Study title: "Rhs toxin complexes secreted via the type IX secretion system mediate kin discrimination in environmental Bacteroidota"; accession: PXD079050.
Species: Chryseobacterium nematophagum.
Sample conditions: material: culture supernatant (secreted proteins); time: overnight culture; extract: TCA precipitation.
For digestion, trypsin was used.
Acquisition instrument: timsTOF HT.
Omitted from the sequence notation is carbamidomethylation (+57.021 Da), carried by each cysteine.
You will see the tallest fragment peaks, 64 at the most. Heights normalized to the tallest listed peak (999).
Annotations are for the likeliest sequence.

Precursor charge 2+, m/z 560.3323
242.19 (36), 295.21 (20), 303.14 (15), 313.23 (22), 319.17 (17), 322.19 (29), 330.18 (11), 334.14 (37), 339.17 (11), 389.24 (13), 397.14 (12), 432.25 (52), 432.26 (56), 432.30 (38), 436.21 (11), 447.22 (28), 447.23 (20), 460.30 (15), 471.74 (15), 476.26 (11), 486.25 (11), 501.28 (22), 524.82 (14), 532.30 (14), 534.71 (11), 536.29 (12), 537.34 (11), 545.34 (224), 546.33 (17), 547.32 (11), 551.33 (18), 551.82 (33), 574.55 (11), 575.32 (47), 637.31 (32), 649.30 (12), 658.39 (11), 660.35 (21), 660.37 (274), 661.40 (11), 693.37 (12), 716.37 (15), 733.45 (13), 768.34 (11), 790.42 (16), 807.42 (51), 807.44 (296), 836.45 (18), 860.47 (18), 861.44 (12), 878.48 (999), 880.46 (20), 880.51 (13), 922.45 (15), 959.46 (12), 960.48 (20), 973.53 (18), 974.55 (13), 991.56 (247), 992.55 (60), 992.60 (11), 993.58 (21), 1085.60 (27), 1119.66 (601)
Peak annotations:
y4	432.26
y5 +L	545.34
y6 +D	660.37
y7 +F	807.44
y8 +A	878.48
y9 +L	991.56
b2 +KL	242.19
b3 +A	313.23
b4 +F	460.30
b5 +D	575.32
y7-NH3	790.42
y8-H2O	860.47
b3-H2O	295.21
a4	432.30
p-NH3²⁺	551.82
p	1119.66
internal LAFD	447.23
Suggested sequence: KLAFDLLSGR
Match probability: 99%
Other possibilities: none
Modifications: none | Formula: C51H86N14O14 | Monoisotopic mass: 1118.6448 Da | Explained intensity: 77% | Bond coverage: 6 of 9 | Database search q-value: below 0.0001 | Protein match: CHAP domain-containing protein (D1632_15870, A0A3M7L8V7) | Protein positions: 72-81 | Taxon: Chryseobacterium nematophagum | Precursor neutral mass: 1118.650 Da